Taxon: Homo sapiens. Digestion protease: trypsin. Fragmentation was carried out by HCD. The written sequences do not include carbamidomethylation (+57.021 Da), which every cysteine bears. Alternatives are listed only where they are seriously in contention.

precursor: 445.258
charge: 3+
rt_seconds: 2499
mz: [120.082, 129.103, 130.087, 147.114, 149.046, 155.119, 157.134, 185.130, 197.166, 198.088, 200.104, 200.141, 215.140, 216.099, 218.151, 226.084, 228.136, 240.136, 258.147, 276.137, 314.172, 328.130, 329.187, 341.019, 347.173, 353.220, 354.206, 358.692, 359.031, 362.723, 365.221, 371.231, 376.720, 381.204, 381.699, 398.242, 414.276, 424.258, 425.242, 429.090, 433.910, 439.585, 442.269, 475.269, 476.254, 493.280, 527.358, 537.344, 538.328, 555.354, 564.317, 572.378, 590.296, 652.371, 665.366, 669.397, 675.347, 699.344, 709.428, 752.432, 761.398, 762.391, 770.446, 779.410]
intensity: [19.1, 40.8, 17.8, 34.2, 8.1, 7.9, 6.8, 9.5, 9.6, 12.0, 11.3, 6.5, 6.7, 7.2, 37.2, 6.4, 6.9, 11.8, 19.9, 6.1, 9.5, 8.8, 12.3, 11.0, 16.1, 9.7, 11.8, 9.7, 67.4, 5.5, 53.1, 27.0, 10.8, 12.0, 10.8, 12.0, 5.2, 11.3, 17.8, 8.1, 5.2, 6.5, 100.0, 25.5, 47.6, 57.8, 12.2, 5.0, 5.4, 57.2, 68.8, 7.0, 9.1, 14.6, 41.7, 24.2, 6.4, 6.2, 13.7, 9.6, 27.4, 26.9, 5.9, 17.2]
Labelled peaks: 147.114 y1 +K, 218.151 y2 +A, 365.221 y3 +F, 493.280 y4 +Q, 564.317 y5 +A, 665.366 y6 +T, 779.410 y7 +N, 258.147 b2 +KE, 371.231 b3 +L, 442.269 b4 +A, 555.354 b5 +L, 669.397 b6 +N, 770.446 b7 +T, 129.103 y1-18, 130.087 y1-17, 200.141 y2-18, 475.269 y4-18, 476.254 y4-17, 761.398 y7-18, 381.204 y7-18^2, 381.699 y7-17^2, 240.136 b2-18, 353.220 b3-18, 354.206 b3-17, 424.258 b4-18, 425.242 b4-17, 537.344 b5-18, 538.328 b5-17, 652.371 b6-17, 752.432 b7-18, 376.720 b7-18^2, 414.276 a4, 527.358 a5, 439.585 precursor-17^3, 157.134 LA-28 internal, 185.130 LA internal, 198.088 NT-18 internal, 200.104 AQ internal, 216.099 NT internal, 228.136 LN internal, 276.137 QF internal, 314.172 ELA internal, 347.173 AQF internal, 120.082 immonium F
Ranked matches:
#1 KELALNTAQFAK (0.99)
Mods: none; Share of listed intensity explained: 80%; Protein: Sorting nexin-1 (SNX1, Q13596); Protein positions: 338-349; Taxon: Homo sapiens